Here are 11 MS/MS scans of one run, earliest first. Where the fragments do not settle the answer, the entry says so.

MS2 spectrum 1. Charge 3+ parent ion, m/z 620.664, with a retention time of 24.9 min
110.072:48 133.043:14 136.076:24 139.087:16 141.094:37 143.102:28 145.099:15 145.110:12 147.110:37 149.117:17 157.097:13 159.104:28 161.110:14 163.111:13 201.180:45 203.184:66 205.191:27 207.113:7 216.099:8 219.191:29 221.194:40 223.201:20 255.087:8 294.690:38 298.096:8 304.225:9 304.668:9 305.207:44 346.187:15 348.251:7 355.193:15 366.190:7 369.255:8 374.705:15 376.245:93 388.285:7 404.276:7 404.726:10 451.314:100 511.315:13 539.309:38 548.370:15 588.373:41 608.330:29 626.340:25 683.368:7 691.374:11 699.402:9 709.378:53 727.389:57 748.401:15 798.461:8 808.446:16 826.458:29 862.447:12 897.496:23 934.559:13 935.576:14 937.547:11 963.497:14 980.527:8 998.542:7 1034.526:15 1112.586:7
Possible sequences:
1) (itraq8)-AYSTVATNC(cam)HK(itraq8) (0.99)
Molecular formula: C66[13C]14H130N22[15N]2O24S
Calculated monoisotopic mass: 1858.9821 Da
Order not fixed by the main ion series: none
Ion assignments:
immonium H: 110.072
immonium C(cam): 133.043
immonium Y: 136.076
int. TN: 216.099
y2++: 294.690
int. C(cam)H: 298.096
a1: 348.251
y3-NH3++: 366.190
y3++: 374.705
b1: 376.245
y1: 451.314
a2: 511.315
b2: 539.309
y2: 588.373
b3-H2O: 608.330
b3: 626.340
b4-H2O: 709.378
b4: 727.389
y3: 748.401
a5: 798.461
b5-H2O: 808.446
b5: 826.458
y4: 862.447
b6: 897.496
y5: 963.497
b7-H2O: 980.527
b7: 998.542
y6: 1034.526
b8: 1112.586

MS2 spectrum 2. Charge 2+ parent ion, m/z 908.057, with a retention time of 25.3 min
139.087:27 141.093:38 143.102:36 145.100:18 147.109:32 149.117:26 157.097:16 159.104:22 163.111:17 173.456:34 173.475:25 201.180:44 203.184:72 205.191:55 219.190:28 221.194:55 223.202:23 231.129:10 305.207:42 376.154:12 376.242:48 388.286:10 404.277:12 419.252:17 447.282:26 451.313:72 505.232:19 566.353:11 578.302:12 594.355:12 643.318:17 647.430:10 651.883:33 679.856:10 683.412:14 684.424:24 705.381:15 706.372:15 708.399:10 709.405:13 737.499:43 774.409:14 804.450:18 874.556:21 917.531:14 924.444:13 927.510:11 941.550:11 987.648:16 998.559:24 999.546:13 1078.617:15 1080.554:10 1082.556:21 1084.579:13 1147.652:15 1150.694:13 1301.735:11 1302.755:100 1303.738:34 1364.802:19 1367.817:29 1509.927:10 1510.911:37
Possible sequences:
1) (itraq8)-K(itraq8)HLYVDK(itraq8) (0.90)
Molecular formula: C63[13C]21H139N20[15N]3O20
Calculated monoisotopic mass: 1814.1182 Da
Taxon: Sus scrofa
Order not fixed by the main ion series: none
Ion assignments:
intact tag: 305.207
y1: 451.313
y2: 566.353
b1: 737.499
b2: 874.556
y5: 941.550
b3: 987.648
y6: 1078.617
b4: 1150.694
b6: 1364.802

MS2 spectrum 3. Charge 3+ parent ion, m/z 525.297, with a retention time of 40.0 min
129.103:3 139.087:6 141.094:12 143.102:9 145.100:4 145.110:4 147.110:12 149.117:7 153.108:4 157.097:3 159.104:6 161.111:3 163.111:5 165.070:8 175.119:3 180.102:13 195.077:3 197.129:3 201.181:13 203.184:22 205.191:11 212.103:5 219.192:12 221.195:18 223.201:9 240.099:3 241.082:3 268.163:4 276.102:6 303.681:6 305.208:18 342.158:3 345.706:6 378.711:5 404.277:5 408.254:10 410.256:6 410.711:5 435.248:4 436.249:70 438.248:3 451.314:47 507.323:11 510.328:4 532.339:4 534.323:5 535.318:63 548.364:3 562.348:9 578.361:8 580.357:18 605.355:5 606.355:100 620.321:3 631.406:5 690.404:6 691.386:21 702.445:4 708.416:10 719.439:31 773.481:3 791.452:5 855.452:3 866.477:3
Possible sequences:
1) (itraq8)-MVALM(ox)QEK(itraq8) (0.99)
Molecular formula: C54[13C]14H120N16[15N]2O19S2
Calculated monoisotopic mass: 1572.8829 Da
Order not fixed by the main ion series: none
Ion assignments:
int. M(ox)Q: 276.102
y3-H2O++: 345.706
a1: 408.254
b1: 436.249
y1: 451.314
a2: 507.323
b2: 535.318
y2-H2O: 562.348
a3: 578.361
y2: 580.357
b3: 606.355
y3-H2O: 690.404
y3-NH3: 691.386
y3: 708.416
b4: 719.439
y4-CH4SO: 791.452
y4: 855.452
b5: 866.477

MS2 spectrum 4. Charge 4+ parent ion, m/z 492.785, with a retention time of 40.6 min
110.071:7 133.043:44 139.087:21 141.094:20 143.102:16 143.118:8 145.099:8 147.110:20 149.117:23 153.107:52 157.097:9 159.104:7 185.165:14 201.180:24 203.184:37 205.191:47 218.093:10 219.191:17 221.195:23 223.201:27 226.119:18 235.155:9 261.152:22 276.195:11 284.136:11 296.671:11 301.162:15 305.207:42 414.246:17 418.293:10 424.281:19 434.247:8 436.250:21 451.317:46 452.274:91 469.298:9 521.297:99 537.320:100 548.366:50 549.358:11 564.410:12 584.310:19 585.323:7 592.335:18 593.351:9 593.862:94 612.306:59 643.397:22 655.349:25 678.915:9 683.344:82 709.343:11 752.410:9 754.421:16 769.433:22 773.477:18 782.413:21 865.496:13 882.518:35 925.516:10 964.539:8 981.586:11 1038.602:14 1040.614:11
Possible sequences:
1) (itraq8)-FC(cam)AVISGRPQPK(itraq8) (0.99)
Molecular formula: C74[13C]14H146N24[15N]2O22S
Calculated monoisotopic mass: 1967.1236 Da
Order not fixed by the main ion series: S6-R8, P9-Q10
Ion assignments:
immonium C(cam): 133.043
int. PQ: 226.119
int. SGR: 301.162
int. ISGR: 414.246
a1: 424.281
y1: 451.317
b1: 452.274
y7++: 537.320
y2: 548.366
a2: 584.310
y8++: 593.862
b2: 612.306
y9++: 643.397
a3: 655.349
y10++: 678.915
b3: 683.344
a4: 754.421
y4: 773.477
b4: 782.413

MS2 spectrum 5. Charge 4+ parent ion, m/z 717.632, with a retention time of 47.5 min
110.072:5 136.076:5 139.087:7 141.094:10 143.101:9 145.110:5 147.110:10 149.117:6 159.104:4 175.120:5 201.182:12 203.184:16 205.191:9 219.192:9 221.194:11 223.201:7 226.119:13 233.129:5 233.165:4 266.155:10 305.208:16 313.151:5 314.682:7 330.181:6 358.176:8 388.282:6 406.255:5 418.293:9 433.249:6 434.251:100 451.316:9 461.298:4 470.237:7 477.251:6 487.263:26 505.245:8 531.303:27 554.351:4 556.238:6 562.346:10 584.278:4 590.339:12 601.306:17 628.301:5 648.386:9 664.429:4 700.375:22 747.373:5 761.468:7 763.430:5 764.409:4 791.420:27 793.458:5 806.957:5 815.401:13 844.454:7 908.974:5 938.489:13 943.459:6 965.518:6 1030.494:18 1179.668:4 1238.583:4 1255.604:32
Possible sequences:
1) (itraq8)-EPPYFLEK(itraq8)PQSQDVNPNTR (0.99)
Molecular formula: C114[13C]14H199N33[15N]2O39
Calculated monoisotopic mass: 2866.5075 Da
Taxon: Sus scrofa
Order not fixed by the main ion series: P3-Y4, P9-Q10, P16-T18
Ion assignments:
immonium Y: 136.076
y1: 175.120
int. PQ: 226.119
int. PQS: 313.151
int. PPY: 358.176
a1: 406.255
b1: 434.251
y4-NH3: 470.237
y4: 487.263
int. PPYF: 505.245
b2: 531.303
int. PQSQD: 556.238
int. EK(itraq8): 562.346
y5-NH3: 584.278
y5: 601.306
y11++: 628.301
y6: 700.375
int. PPYFLE: 747.373
a4: 763.430
b4: 791.420
b8++: 806.957
y7: 815.401
y12++: 844.454
y13++: 908.974
b5: 938.489
y8: 943.459
y14++: 965.518
y9: 1030.494
y11-NH3: 1238.583
y11: 1255.604

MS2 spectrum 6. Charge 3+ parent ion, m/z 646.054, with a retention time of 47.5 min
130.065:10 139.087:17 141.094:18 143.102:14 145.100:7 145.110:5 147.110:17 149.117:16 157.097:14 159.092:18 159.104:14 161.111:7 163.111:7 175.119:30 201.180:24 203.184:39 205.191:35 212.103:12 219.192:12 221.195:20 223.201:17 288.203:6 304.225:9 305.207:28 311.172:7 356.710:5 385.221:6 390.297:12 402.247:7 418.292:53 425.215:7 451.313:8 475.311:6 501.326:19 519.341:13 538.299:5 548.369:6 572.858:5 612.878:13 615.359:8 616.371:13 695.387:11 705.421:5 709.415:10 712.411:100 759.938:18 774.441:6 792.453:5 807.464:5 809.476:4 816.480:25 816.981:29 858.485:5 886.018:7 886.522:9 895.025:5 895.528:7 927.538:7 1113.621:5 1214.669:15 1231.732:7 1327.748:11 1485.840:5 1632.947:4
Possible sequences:
1) (itraq8)-ITWSK(itraq8)PNVNLR (0.99)
Molecular formula: C74[13C]14H146N24[15N]2O22
Calculated monoisotopic mass: 1935.1515 Da
Order not fixed by the main ion series: N7-V8
Ion assignments:
immonium W: 159.092
y1: 175.119
int. PN: 212.103
y2: 288.203
int. PNV: 311.172
y6++: 356.710
y3-NH3: 385.221
a1: 390.297
y3: 402.247
b1: 418.292
int. PNVN: 425.215
b2-H2O: 501.326
b2: 519.341
int. PNVNL: 538.299
y7++: 572.858
b5++: 612.878
y5: 615.359
y8++: 616.371
y6-NH3: 695.387
b3: 705.421
y9++: 709.415
y6: 712.411
y10++: 759.938
b4-H2O: 774.441
b4: 792.453
int. TWSK(itraq8): 807.464
b9-NH3++: 816.480
b9-NH3++ M+1: 816.981
y8: 1231.732

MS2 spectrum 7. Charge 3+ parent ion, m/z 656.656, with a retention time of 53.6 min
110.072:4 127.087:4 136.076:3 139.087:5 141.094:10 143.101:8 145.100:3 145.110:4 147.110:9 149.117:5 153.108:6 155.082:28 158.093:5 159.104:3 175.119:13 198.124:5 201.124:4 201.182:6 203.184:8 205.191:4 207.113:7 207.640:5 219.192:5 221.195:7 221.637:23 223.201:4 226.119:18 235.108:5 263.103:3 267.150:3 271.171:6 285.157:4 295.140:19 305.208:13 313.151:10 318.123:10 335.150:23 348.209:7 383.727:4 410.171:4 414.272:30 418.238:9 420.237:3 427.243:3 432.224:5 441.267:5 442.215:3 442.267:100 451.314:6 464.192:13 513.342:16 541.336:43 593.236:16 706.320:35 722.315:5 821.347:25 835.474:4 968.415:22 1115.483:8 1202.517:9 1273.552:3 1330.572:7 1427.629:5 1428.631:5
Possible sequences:
1) (itraq8)-HVPGASFFDIEEC(cam)R (0.99)
Molecular formula: C80[13C]7H130N23[15N]O26S
Calculated monoisotopic mass: 1966.9514 Da
Order not fixed by the main ion series: none
Ion assignments:
immonium H: 110.072
int. PG-CO: 127.087
int. PG: 155.082
y1-NH3: 158.093
y1: 175.119
int. SF-CO: 207.113
b1++: 221.637
int. PGA: 226.119
int. SF: 235.108
int. FD: 263.103
b2++: 271.171
int. PGAS: 313.151
y2-NH3: 318.123
y2: 335.150
b4++: 348.209
b5++: 383.727
int. FFD: 410.171
a1: 414.272
b6-H2O++: 418.238
b6++: 427.243
b1: 442.267
y3: 464.192
a2: 513.342
b2: 541.336
y4: 593.236
y5: 706.320
y6: 821.347
b6-H2O: 835.474
y7: 968.415
y8: 1115.483
y9: 1202.517
y10: 1273.552
y11: 1330.572
y12: 1427.629
y12 M+1: 1428.631

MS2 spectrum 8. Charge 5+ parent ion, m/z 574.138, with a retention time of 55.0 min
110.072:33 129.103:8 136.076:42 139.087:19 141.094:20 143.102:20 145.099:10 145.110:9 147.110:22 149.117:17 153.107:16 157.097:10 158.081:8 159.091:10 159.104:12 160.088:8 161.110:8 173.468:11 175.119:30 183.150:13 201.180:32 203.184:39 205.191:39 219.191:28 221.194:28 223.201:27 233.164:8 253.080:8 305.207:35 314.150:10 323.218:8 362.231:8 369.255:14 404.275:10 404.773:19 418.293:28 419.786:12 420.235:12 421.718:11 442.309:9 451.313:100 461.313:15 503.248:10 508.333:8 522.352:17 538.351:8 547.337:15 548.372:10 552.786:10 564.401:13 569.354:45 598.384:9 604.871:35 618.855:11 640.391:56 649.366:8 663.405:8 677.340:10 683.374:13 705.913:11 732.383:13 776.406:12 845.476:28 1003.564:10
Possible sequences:
1) (itraq8)-K(itraq8)AITDAAMMAEELK(itraq8)K(itraq8) (0.99)
Molecular formula: C98[13C]28H220N30[15N]4O35S2
Calculated monoisotopic mass: 2865.6743 Da
Order not fixed by the main ion series: T4-D5, A10-L13
Ion assignments:
intact tag: 305.207
b1++: 369.255
b2++: 404.773
y2++: 442.309
y1: 451.313
b3++: 461.313
b5++: 569.354
b6++: 604.871
b7++: 640.391
y12+++: 649.366
y6++: 663.405
b8++: 705.913

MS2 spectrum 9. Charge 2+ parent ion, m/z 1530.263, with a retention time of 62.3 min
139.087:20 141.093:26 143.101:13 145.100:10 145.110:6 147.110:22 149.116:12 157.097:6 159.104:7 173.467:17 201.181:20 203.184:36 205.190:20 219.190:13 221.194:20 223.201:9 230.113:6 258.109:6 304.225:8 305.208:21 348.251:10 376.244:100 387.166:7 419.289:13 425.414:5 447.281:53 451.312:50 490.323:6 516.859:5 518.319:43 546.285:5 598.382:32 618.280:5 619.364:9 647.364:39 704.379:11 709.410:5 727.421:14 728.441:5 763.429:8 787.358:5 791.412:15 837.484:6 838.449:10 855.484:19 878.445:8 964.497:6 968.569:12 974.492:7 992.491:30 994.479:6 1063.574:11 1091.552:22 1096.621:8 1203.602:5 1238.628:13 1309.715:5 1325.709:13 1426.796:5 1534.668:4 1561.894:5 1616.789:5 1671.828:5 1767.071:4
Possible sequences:
1) (itraq8)-AAAEGSSNVFSM(ox)FDQTQIQEFK(itraq8) (0.99)
Molecular formula: C120[13C]14H207N33[15N]2O44S
Calculated monoisotopic mass: 3058.5167 Da
Order not fixed by the main ion series: S11-D14, Q15-T16
Ion assignments:
int. QT: 230.113
intact tag: 305.208
a1: 348.251
b1: 376.244
a2: 419.289
b2: 447.281
y1: 451.312
a3: 490.323
b3: 518.319
y2: 598.382
a4: 619.364
b4: 647.364
b5: 704.379
y3-H2O: 709.410
y3: 727.421
b6: 791.412
y4-H2O: 837.484
y4-NH3: 838.449
y4: 855.484
b7: 878.445
a8: 964.497
y5: 968.569
b8-H2O: 974.492
b8: 992.491
b9: 1091.552
y6: 1096.621
b10: 1238.628
y8: 1325.709

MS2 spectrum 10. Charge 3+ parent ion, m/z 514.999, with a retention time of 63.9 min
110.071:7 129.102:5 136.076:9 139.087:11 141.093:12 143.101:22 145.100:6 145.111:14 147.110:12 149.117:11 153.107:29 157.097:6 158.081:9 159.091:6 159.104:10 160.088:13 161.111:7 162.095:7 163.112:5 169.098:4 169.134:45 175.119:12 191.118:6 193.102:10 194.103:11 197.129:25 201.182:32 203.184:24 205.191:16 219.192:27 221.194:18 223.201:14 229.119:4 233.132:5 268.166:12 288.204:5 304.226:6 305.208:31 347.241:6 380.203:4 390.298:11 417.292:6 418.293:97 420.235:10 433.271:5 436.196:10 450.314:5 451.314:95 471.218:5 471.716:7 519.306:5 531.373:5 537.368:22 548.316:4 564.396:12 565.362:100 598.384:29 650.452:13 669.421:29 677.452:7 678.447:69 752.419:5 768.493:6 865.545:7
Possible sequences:
1) (itraq8)-LFLPVAFK(itraq8) (0.99)
Molecular formula: C63[13C]14H123N15[15N]2O15
Calculated monoisotopic mass: 1541.9795 Da
Taxon: Sus scrofa
Order not fixed by the main ion series: none
Ion assignments:
int. PV-CO: 169.134
int. PV: 197.129
int. PVA: 268.166
a1: 390.298
b1: 418.293
y5++: 433.271
y1: 451.314
a2: 537.368
b2: 565.362
y2: 598.384
a3: 650.452
y3: 669.421
b3: 678.447
y4: 768.493
y5: 865.545

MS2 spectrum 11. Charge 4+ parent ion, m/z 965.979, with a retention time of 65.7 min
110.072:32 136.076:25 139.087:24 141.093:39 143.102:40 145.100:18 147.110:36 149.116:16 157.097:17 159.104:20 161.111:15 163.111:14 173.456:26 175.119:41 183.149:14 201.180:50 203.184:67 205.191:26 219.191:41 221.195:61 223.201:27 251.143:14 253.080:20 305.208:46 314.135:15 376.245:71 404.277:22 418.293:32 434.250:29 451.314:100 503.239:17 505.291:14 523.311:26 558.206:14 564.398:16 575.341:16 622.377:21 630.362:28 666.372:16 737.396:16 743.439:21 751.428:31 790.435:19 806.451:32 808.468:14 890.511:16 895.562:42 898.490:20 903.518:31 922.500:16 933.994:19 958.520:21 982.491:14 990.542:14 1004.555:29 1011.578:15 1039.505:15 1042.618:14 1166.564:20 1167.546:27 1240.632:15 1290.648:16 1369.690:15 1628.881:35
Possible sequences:
1) (itraq8)-M(ox)TIAGTTDTPTDVTNHPIPSEEDINFILNEVR (0.60)
Ion assignments:
immonium H: 110.072
y1: 175.119
y5: 630.362
b3: 666.372
y6: 743.439
y7: 890.511
y16-H2O++: 933.994
y8: 1004.555

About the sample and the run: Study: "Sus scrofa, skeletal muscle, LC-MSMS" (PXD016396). Sample origin: Sus scrofa domesticus. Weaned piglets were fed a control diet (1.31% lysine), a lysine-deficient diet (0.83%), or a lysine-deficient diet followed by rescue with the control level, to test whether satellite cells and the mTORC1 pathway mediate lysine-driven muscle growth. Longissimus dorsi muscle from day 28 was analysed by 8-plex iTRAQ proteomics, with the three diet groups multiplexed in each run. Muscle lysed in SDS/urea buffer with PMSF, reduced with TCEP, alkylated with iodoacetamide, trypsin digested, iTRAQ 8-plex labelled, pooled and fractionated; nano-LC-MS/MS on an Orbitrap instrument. The sample: run type: fraction series; strain: Duroc x Landrace x Large White crossbred; material: longissimus dorsi skeletal muscle; multiplexed diets: control (1.31% lysine), lysine deficiency (0.83% lysine), lysine rescue, pooled reference; fraction: 14. Proteolytic enzyme: trypsin. Mass spectrometer: Orbitrap Fusion. Fragmentation method: HCD.